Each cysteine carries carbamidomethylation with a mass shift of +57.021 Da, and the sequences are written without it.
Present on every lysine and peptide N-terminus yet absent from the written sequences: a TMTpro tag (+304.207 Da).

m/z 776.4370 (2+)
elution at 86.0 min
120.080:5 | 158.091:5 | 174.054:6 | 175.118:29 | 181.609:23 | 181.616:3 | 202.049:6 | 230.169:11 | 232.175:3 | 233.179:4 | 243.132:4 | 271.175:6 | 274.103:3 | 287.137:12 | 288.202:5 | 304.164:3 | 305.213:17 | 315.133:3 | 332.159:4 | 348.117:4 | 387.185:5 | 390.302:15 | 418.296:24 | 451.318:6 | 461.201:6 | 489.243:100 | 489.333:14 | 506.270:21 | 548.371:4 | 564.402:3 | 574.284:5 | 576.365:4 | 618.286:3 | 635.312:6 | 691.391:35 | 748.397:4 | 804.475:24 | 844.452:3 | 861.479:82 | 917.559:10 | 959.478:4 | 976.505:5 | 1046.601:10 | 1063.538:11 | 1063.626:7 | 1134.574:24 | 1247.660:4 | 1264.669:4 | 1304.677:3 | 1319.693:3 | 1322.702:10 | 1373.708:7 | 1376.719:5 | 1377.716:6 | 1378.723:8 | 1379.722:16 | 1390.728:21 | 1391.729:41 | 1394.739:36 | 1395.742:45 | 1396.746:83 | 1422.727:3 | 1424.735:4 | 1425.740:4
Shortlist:
#1 LASDLLEW[Dioxidation]IR, good, 90%
PTMs: dioxidation on W8
Monoisotopic mass: 1550.8629 Da
Precursor mass error: -2.2 ppm
Bond coverage: 9 of 9
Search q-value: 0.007
Measured neutral mass: 1550.859 Da
Peak assignments: 158.091 -> y1-NH3+, 175.118 -> y1+, 243.132 -> int(LE), 271.175 -> y2-NH3+, 274.103 -> int(ASD), 288.202 -> y2+, 304.164 -> int(W[Dioxidation]I-CO), 305.213 -> cleaved tag, 332.159 -> int(W[Dioxidation]I), 348.117 -> int(EW[Dioxidation]), 387.185 -> int(ASDL), 390.302 -> a1+, 418.296 -> b1+, 461.201 -> int(LEW[Dioxidation]), 489.243 -> y3-NH3+, 489.333 -> b2+, 506.270 -> y3+, 548.371 -> a3+, 574.284 -> int(LLEW[Dioxidation]), 576.365 -> b3+, 618.286 -> y4-NH3+, 635.312 -> y4+, 691.391 -> b4+, 748.397 -> y5+, 804.475 -> b5+, 844.452 -> y6-NH3+, 861.479 -> y6+, 917.559 -> b6+, 959.478 -> y7-NH3+, 976.505 -> y7+, 1046.601 -> b7+, 1063.538 -> y8+, 1134.574 -> y9+, 1264.669 -> b8+

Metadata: The biological material was derived from Homo sapiens. Sample conditions: material: Merkel cell carcinoma cells. Protein cleavage by trypsin. Fragmentation by HCD; spectra measured on Orbitrap Eclipse.